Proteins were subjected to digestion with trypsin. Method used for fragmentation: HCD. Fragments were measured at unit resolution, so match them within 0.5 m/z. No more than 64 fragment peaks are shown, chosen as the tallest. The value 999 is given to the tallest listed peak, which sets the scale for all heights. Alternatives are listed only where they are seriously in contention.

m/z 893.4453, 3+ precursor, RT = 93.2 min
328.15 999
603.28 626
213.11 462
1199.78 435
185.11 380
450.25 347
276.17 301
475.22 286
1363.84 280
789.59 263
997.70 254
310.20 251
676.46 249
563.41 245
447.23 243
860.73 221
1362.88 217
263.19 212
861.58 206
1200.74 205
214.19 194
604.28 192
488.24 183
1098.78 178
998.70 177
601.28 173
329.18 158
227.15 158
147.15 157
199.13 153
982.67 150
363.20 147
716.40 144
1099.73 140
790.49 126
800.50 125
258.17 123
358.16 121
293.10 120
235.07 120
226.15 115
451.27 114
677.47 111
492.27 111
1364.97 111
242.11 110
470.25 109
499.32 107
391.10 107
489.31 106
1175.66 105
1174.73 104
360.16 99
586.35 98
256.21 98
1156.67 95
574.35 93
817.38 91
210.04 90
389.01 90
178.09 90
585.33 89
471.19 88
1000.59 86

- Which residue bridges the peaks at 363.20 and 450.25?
  Spacing 87.05 -> serine (S), residue mass 87.03.

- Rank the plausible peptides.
  DPDFQILEDGSVYTTHAILLSSEK, 0.99

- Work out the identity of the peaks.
  147.15 = y1; 185.11 = a2; 213.11 = b2; 276.17 = y2; 310.20 = b3-H2O; 328.15 = b3; 363.20 = y3; 447.23 = a4; 450.25 = y4; 451.27 = y4 isotope; 475.22 = b4; 499.32 = y9++; 563.41 = y5; 585.33 = b5-H2O; 603.28 = b5; 604.28 = b5 isotope; 676.46 = y6; 677.47 = y6 isotope; 716.40 = b6; 789.59 = y7; 790.49 = y7 isotope; 997.70 = y9; 998.70 = y9 isotope; 1098.78 = y10; 1099.73 = y10 isotope; 1199.78 = y11; 1200.74 = y11 isotope; 1362.88 = y12

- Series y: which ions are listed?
  y1, y2, y3, y4, y5, y6, y7, y9, y10, y11 and y12.

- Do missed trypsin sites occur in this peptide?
  No site was missed.